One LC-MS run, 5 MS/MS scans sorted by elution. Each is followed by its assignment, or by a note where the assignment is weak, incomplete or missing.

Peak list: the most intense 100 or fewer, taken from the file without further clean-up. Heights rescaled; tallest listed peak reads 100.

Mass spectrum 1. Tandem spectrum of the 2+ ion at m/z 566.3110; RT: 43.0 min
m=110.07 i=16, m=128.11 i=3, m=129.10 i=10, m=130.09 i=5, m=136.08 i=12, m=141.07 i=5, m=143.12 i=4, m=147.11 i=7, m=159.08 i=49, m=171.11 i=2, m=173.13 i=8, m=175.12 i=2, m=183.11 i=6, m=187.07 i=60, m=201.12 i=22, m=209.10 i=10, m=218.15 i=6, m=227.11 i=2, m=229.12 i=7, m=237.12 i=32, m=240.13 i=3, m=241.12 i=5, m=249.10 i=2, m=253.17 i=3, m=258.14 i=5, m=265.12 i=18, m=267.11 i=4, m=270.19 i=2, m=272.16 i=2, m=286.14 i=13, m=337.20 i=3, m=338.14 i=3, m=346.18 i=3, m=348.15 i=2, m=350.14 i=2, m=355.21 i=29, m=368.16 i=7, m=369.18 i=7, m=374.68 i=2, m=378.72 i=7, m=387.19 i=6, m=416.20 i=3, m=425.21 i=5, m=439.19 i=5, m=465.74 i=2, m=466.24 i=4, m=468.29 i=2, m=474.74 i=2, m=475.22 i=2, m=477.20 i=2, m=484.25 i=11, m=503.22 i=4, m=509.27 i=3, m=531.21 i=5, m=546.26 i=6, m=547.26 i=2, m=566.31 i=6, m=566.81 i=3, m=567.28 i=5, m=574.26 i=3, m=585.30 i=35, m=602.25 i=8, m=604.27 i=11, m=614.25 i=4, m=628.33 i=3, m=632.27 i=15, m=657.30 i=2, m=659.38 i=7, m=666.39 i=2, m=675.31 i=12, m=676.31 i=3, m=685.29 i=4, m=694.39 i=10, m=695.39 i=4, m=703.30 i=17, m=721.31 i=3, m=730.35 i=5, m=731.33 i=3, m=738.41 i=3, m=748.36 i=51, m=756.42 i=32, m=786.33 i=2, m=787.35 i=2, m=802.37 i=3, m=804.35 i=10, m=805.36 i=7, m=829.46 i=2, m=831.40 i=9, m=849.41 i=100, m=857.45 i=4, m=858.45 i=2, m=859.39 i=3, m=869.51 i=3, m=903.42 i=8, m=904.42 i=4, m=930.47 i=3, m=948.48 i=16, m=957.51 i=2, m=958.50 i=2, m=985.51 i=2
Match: IRPTPEYQK
Chance of being right: 0.90
Lower-ranked matches: none
Monoisotopic mass: 1130.6084 Da
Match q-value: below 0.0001
Species: Mus musculus
Observed mass: 1130.607 Da
What each peak is:
m/z 129.10: y1-H2O
m/z 130.09: y1-NH3
m/z 136.08: imm. Y
m/z 147.11: y1
m/z 253.17: b2-NH3
m/z 258.14: y2-NH3
m/z 270.19: b2
m/z 468.29: b4
m/z 484.25: b8-H2O++
m/z 566.31: parent++
m/z 566.81: parent++ isotope
m/z 666.39: a6
m/z 694.39: b6
m/z 695.39: b6 isotope
m/z 829.46: a7
m/z 857.45: b7
m/z 858.45: b7 isotope
m/z 957.51: a8
m/z 985.51: b8
Likely interfering peptide: EVVEEAENGR, charge 2, m/z 566.27; its peaks: y1 175.12, b2 229.12, y3 346.18, y4 475.22, y5 546.26, y6 675.31, y7 804.35, y8 903.42

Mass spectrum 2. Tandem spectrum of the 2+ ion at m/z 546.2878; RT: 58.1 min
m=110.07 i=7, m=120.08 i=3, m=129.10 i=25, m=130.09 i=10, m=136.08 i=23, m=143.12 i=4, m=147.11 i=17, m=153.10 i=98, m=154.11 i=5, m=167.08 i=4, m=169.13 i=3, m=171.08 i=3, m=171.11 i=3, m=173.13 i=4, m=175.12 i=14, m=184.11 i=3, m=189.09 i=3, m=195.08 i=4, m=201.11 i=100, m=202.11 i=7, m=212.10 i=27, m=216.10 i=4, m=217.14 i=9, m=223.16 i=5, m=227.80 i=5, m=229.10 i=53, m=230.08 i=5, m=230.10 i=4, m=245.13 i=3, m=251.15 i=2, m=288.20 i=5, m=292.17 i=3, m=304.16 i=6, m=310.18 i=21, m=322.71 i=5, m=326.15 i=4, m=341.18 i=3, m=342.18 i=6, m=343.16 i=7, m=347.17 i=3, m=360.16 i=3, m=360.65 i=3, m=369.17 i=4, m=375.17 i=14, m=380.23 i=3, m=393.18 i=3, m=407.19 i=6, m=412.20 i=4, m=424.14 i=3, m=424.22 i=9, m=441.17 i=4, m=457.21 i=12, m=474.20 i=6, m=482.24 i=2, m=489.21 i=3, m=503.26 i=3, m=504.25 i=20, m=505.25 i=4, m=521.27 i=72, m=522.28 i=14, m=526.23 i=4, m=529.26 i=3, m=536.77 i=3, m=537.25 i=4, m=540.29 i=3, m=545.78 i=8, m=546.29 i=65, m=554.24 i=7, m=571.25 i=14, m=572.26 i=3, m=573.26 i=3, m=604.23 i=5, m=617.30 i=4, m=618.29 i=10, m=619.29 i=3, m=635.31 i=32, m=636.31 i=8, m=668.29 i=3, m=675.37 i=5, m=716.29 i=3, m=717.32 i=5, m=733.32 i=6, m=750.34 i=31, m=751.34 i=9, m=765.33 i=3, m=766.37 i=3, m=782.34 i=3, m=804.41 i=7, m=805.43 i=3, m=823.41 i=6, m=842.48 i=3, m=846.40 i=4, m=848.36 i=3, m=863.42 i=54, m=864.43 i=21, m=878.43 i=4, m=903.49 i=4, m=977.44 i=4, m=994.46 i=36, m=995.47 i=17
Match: STVENSVLSR
Chance of being right: 0.90
Lower-ranked matches: none
Monoisotopic mass: 1090.5619 Da
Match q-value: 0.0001
Species: Mus musculus
Observed mass: 1090.561 Da
What each peak is:
m/z 171.08: b2-H2O
m/z 175.12: y1
m/z 189.09: b2
m/z 546.29: parent++
m/z 675.37: y6
m/z 804.41: y7
m/z 903.49: y8

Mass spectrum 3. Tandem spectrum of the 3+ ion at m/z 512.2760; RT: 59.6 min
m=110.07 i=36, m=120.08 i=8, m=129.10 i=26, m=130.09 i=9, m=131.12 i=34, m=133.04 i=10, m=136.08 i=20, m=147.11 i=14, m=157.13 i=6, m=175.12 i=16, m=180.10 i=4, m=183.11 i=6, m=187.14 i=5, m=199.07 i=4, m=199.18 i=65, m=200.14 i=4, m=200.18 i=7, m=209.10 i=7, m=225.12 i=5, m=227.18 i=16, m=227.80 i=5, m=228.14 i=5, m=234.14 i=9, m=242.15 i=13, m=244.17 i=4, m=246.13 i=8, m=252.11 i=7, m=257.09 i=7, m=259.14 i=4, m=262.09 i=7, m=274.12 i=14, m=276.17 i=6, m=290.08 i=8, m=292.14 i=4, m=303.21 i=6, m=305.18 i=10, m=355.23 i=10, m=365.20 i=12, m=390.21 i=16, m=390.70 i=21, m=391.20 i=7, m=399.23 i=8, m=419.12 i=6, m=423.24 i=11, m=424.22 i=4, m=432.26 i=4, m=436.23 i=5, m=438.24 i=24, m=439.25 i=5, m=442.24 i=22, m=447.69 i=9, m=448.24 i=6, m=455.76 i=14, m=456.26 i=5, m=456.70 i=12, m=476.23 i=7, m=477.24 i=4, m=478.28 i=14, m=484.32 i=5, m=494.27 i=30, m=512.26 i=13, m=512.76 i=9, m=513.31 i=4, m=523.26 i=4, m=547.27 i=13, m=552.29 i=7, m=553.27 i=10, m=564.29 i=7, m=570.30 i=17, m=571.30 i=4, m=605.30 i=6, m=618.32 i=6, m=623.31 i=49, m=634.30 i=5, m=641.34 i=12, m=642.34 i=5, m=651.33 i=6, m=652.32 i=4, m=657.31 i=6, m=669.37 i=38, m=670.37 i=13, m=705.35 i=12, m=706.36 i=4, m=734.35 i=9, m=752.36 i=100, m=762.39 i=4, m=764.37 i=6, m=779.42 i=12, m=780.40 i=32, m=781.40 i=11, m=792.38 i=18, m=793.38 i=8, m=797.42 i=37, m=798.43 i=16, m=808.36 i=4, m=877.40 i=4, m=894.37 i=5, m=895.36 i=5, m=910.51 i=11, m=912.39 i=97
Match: HNIIYVNGSVPGHK
Chance of being right: 0.75
Lower-ranked matches: none
Observed mass: 1533.806 Da
What each peak is:
m/z 110.07: imm. H
m/z 129.10: y1-H2O
m/z 130.09: y1-NH3
m/z 136.08: imm. Y
m/z 147.11: y1
m/z 252.11: b2
m/z 365.20: b3
m/z 438.24: y4
m/z 439.25: y4 isotope
m/z 478.28: b4
m/z 641.34: b5
m/z 642.34: b5 isotope
Likely interfering peptide: IC[+57.0215]EEAFTR, charge 2, m/z 513.24; its peaks: y1 175.12, b2 274.12, y2 276.17, y3 423.24, y4 494.27, y5 623.31, y6 752.36, y7 912.39

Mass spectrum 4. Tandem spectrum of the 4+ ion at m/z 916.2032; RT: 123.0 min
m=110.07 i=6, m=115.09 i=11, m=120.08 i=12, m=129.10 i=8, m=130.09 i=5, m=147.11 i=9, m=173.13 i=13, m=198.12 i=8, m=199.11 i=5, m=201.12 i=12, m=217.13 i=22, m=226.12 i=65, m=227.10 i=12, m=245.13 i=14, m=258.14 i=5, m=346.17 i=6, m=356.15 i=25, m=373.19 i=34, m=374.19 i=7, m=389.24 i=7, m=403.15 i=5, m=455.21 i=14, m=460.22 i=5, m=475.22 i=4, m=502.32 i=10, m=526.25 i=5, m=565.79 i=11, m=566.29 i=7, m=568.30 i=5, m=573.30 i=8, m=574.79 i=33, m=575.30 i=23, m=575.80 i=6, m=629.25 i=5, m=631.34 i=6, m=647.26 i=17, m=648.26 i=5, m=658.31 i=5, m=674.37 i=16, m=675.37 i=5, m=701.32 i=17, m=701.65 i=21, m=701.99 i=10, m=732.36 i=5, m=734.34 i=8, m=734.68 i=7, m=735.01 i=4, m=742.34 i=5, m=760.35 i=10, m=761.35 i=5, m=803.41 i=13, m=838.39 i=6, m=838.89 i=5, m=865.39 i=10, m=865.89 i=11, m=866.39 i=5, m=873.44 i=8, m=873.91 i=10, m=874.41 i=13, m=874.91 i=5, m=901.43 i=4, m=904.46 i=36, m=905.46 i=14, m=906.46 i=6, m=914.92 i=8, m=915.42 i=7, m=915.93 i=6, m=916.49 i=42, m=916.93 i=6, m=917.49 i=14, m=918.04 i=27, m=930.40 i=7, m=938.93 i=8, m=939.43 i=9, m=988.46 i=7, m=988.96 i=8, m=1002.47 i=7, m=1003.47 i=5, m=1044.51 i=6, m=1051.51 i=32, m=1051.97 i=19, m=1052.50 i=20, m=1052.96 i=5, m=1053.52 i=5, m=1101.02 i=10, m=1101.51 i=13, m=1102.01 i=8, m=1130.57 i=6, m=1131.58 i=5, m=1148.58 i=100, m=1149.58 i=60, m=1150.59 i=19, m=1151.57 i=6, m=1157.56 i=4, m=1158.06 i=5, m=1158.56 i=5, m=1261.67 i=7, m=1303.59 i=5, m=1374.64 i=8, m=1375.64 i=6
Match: LSPQFPSEEDSFHKFVAPEEVLPFTEGDILEK
Chance of being right: 0.90
Lower-ranked matches: none
Monoisotopic mass: 3660.7876 Da
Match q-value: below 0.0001
Species: Mus musculus
Observed mass: 3660.784 Da
What each peak is:
m/z 110.07: imm. H
m/z 120.08: imm. F
m/z 129.10: y1-H2O
m/z 130.09: y1-NH3
m/z 147.11: y1
m/z 173.13: a2
m/z 201.12: b2
m/z 258.14: y2-H2O
m/z 346.17: int. PFT
m/z 356.15: int. PEE
m/z 373.19: int. PQF
m/z 374.19: int. PQF isotope
m/z 389.24: y3
m/z 403.15: int. TEGD
m/z 455.21: int. PEEV
m/z 460.22: int. SPQF
m/z 475.22: int. PFTE
m/z 502.32: y4
m/z 565.79: y10-H2O++
m/z 566.29: y10-H2O++ isotope
m/z 568.30: int. PEEVL
m/z 573.30: b5
m/z 574.79: y10++
m/z 575.30: y10++ isotope
m/z 575.80: y10++ 2nd isotope
m/z 631.34: y11++
m/z 647.26: int. PFTEGD
m/z 674.37: y6
m/z 675.37: y6 isotope
m/z 803.41: y7
m/z 904.46: y8
m/z 905.46: y8 isotope
m/z 906.46: y8 2nd isotope
m/z 1130.57: y10-H2O
m/z 1131.58: y10-H2O isotope
m/z 1148.58: y10
m/z 1149.58: y10 isotope
m/z 1150.59: y10 2nd isotope
m/z 1261.67: y11

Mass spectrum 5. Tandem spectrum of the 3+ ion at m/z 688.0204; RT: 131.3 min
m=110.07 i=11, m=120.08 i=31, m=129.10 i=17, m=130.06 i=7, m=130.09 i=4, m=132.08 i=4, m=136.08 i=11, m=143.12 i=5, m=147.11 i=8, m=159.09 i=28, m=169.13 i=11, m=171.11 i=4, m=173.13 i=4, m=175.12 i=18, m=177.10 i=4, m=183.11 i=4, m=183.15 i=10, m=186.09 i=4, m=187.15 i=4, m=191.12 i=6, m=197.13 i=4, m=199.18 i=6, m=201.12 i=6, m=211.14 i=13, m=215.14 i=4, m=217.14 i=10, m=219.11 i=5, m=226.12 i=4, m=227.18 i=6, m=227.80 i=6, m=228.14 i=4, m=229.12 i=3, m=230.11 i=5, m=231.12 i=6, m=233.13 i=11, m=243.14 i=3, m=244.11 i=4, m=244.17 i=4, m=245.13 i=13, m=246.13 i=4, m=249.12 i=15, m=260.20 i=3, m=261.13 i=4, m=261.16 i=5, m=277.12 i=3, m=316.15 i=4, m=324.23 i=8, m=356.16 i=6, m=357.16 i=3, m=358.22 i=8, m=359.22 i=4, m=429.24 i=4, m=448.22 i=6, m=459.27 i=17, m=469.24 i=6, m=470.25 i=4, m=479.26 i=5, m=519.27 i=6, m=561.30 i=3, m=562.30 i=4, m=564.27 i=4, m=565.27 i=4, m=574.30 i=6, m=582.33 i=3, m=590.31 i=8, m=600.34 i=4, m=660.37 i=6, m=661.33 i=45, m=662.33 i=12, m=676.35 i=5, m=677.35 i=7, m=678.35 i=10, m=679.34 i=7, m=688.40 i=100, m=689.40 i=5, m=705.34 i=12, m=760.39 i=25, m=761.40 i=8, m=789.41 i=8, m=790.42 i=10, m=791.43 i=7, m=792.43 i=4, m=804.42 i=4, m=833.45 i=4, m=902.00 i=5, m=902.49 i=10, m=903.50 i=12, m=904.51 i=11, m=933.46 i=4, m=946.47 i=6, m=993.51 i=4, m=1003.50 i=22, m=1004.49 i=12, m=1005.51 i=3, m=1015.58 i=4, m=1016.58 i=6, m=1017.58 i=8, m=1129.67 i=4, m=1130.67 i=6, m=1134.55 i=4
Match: EFPLIINTMGWVSDNGLR
Chance of being right: 0.99
Lower-ranked matches: none
Monoisotopic mass: 2061.0353 Da
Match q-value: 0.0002
Species: Mus musculus
Observed mass: 2061.039 Da
What each peak is:
m/z 120.08: imm. F
m/z 159.09: imm. W
m/z 175.12: y1
m/z 249.12: a2
m/z 277.12: b2
m/z 324.23: int. PLI
m/z 356.16: b3-H2O
m/z 357.16: b3-H2O isotope
m/z 459.27: y4
m/z 469.24: b4-H2O
m/z 470.25: b4-H2O isotope
m/z 574.30: y5
m/z 582.33: b5-H2O
m/z 600.34: b5
m/z 661.33: y6
m/z 662.33: y6 isotope
m/z 760.39: y7
m/z 761.40: y7 isotope
m/z 946.47: y8
m/z 1003.50: y9
m/z 1004.49: y9 isotope
Likely interfering peptide: LMLLLEVISGER, charge 2, m/z 686.90; its peaks: b2 245.13, b3 358.22, y5 561.30, y6 660.37, y7 789.41, y9 1015.58

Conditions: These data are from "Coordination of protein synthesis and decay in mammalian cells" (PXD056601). The sample comes from Mus musculus. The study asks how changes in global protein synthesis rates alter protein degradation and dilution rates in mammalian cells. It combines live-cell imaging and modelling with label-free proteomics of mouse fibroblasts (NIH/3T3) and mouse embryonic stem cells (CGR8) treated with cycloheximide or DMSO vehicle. The proteins underwent trypsin digestion. Precursors were fragmented using HCD; instrument: Orbitrap Exploris 480.